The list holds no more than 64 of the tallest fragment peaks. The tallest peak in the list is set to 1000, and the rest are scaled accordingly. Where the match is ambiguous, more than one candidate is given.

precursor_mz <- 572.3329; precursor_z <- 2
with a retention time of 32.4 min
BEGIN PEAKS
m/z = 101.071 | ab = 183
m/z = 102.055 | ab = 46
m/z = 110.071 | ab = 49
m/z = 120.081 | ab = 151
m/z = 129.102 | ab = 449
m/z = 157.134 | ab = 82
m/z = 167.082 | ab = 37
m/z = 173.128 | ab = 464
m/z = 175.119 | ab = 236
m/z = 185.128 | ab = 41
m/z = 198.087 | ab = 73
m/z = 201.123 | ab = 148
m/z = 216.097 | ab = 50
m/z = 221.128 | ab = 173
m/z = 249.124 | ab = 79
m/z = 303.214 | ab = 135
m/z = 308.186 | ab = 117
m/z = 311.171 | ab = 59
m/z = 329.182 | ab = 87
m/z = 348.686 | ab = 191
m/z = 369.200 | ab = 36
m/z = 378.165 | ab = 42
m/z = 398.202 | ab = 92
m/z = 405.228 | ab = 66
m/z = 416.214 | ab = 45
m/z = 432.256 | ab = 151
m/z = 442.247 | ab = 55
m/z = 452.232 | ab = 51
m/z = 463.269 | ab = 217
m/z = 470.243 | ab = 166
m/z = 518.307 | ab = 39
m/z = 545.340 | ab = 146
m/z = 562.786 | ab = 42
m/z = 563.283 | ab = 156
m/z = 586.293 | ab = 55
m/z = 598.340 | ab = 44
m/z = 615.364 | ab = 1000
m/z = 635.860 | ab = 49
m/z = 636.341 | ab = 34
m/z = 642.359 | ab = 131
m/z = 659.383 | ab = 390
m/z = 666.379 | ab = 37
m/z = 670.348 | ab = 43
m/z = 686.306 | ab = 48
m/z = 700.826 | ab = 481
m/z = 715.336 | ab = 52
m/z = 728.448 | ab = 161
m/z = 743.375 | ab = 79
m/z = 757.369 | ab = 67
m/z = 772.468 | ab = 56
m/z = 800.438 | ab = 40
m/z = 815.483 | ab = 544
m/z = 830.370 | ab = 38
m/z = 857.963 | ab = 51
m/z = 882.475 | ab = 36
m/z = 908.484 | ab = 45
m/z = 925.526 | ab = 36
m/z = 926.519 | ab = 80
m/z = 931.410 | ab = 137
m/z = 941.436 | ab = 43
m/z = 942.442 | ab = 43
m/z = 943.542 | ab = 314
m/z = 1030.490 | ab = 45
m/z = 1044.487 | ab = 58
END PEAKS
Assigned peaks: [(175.119, "y1"), (405.228, "y3"), (518.307, "y4"), (615.364, "y5"), (308.186, "y5++"), (728.448, "y6"), (815.483, "y7"), (943.542, "y8"), (201.123, "b2"), (329.182, "b3"), (416.214, "b4"), (598.340, "y5-NH3"), (925.526, "y8-H2O"), (926.519, "y8-NH3"), (463.269, "y8-H2O++"), (311.171, "b3-H2O"), (398.202, "b4-H2O"), (173.128, "a2"), (198.087, "internal QS-H2O"), (216.097, "internal QS"), (101.071, "imm(Q)")]
Candidates, best first:
- SLQSLPLMVR	near certain
Monoisotopic mass: 1142.6482 Da
Error: +2.7 ppm
Bond coverage: 7 of 9
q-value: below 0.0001
Protein: Uncharacterized protein (Amuc_1455, B2UL04)
Protein positions: 129-138
Taxon: Akkermansia muciniphila
Neutral mass: 1142.651 Da
Residues whose order the peaks leave open: S1-L2, M8-V9

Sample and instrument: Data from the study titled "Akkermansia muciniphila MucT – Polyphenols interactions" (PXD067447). Source organism: Akkermansia muciniphila ATCC BAA-835. The sample: strain: MucT (ATCC BAA-835); material: cells; medium: basal medium; treatment: vehicle control; time: 21 h. The proteins were cleaved with trypsin. Instrument: Orbitrap Exploris 480 (fragmentation by HCD).